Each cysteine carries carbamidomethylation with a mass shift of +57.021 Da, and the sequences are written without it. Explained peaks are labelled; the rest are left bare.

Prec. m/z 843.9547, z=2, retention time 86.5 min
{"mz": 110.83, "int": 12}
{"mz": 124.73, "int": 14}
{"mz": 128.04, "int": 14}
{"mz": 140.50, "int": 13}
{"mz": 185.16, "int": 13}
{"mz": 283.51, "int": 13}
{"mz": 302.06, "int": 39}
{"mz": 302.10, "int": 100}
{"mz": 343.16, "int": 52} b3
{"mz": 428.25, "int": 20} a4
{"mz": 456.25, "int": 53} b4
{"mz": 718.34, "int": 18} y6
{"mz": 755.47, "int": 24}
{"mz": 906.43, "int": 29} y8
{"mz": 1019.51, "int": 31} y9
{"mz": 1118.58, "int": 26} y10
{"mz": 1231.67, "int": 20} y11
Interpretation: LDNIIVLSTVSENNR
Reliability: probable, 90%
Other possibilities: -
Mods: none
Precursor error: +0.0 ppm
Intensity explained: 51%
Cleavages seen: 6 of 14
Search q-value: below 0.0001
Order not fixed by the main ion series: L1-N3, S8-T9, V10-R15

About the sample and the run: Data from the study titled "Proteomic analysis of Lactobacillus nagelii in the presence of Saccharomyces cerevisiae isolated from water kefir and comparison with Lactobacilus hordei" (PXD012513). The protease used was trypsin. Peptides were fragmented with HCD and the spectra were recorded on Q Exactive HF.